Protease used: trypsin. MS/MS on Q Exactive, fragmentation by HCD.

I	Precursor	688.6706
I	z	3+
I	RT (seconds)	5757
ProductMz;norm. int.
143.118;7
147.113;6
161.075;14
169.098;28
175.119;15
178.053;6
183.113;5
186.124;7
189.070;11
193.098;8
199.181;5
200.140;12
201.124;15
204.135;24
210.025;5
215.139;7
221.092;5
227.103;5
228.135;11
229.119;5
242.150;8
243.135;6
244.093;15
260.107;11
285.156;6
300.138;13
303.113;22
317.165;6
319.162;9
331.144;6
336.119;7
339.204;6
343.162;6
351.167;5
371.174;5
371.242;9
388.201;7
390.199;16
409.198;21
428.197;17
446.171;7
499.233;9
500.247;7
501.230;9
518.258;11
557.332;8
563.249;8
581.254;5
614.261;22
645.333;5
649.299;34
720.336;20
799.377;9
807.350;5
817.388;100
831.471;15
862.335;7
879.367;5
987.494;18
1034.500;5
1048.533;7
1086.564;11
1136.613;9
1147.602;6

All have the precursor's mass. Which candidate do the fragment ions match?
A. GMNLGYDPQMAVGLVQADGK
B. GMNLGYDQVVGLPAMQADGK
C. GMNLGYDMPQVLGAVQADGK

B fits best. Compare the matched b and y ions: 7 for A, 14 for B and 7 for C.

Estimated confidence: confident
Fragment annotation:
mz,ion
147.113,y1
204.135,y2
319.162,y3
390.199,y4
518.258,y5
649.299,y6
720.336,y7
817.388,y8
409.198,y8(2+)
987.494,y10
1086.564,y11
189.070,b2
303.113,b3
879.367,b8
186.124,y2-H2O
500.247,y5-H2O
501.230,y5-NH3
799.377,y8-H2O
862.335,b8-NH3
161.075,a2
169.098,int PA
193.098,int GY-CO
200.140,int NL-CO
221.092,int GY
228.135,int NL
244.093,int DQ
260.107,int MQ
285.156,int NLG
300.138,int PAM
331.144,int AMQ
336.119,int GYD
339.204,int GLPA
343.162,int DQV
428.197,int PAMQ
446.171,int MQAD
499.233,int PAMQA
614.261,int PAMQAD